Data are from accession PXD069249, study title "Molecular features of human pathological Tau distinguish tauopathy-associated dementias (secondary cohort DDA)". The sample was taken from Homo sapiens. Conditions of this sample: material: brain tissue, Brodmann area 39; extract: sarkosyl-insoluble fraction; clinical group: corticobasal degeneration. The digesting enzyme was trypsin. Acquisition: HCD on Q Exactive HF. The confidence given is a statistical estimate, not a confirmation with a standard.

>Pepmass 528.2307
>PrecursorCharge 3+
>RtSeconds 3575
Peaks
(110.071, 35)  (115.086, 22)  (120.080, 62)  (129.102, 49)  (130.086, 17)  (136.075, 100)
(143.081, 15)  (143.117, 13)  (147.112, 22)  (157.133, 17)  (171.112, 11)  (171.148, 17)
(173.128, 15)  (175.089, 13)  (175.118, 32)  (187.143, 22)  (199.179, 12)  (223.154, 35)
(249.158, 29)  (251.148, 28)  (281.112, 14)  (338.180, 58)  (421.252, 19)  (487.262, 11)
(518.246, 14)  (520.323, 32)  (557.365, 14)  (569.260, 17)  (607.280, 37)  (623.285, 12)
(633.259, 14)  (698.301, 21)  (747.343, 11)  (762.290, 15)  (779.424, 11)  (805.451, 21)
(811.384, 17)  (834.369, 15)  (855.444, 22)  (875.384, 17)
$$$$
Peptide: AAMADTFLEHM[+15.9949]C[+71.0371]R (moderate)
Assigned peaks:
175.118 → y1
175.089 → y2++
633.259 → y4
762.290 → y5
875.384 → y6
143.081 → b2
569.260 → y4-CH4SO
698.301 → y5-CH4SO
811.384 → y6-CH4SO
115.086 → a2
110.071 → H immonium
120.080 → F immonium